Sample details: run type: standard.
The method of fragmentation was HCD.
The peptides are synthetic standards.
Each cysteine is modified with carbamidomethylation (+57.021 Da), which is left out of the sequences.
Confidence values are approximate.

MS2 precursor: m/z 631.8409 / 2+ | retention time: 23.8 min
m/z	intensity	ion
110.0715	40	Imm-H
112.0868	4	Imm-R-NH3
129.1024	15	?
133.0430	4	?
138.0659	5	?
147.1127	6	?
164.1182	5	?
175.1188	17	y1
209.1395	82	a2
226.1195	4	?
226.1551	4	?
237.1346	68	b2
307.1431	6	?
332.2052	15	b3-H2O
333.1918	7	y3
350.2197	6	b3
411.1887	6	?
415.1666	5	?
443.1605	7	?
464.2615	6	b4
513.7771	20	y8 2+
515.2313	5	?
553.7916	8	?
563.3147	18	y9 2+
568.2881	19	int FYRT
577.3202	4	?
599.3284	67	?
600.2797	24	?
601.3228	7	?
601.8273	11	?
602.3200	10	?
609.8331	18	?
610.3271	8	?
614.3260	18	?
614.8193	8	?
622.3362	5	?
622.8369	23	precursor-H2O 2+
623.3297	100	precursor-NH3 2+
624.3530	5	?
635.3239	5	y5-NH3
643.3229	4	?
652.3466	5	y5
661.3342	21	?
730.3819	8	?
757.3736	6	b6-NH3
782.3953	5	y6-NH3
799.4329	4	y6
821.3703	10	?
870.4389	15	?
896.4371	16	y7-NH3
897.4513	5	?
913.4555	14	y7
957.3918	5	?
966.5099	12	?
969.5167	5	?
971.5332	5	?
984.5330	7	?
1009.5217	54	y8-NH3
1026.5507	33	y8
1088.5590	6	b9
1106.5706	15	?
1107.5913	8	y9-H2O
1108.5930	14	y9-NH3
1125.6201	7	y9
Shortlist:
1) HVLNFYRTGR, probability 99%
Modifications: none
Calculated monoisotopic mass: 1261.6680 Da
Mass error: -0.6 ppm
Intensity explained: 61%
Neutral mass: 1261.667 Da
Residues whose order the peaks leave open: Y6-R7, T8-G9